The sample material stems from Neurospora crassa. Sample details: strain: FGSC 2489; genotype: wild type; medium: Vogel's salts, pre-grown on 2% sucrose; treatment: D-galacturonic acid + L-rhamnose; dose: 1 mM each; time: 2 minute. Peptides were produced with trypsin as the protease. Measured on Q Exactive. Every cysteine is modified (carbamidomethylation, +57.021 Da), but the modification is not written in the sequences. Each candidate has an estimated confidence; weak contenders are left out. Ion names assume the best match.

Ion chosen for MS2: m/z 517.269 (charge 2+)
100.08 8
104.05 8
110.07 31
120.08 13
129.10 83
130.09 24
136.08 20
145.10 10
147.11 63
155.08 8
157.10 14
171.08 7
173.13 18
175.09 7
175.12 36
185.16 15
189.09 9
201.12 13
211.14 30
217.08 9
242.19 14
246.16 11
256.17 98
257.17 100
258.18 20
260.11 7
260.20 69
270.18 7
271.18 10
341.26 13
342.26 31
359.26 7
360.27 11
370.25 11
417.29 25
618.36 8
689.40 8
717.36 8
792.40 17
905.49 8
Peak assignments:
| m/z | ion |
|---|---|
| 147.11 | y1+ +K |
| 260.20 | y2+ +L |
| 359.26 | y3+ +V |
| 618.36 | y6+ +GMA |
| 689.40 | y7+ +A |
| 905.49 | y9+ +SE |
| 129.10 | y1-H2O+ |
| 130.09 | y1-NH3+ |
| 242.19 | y2-H2O+ |
| 341.26 | y3-H2O+ |
| 260.11 | internal AGM |
| 104.05 | immonium M |
Top candidate: AGSEAGMAVLK - 0.99
Protein match: Nucleoporin NUP188 (NCU00199, Q7RXM6)
Taxon: Neurospora crassa
Neutral mass: 1032.523 Da
Order not shown by the fragments: A1-G2, S3-E4, G6-A8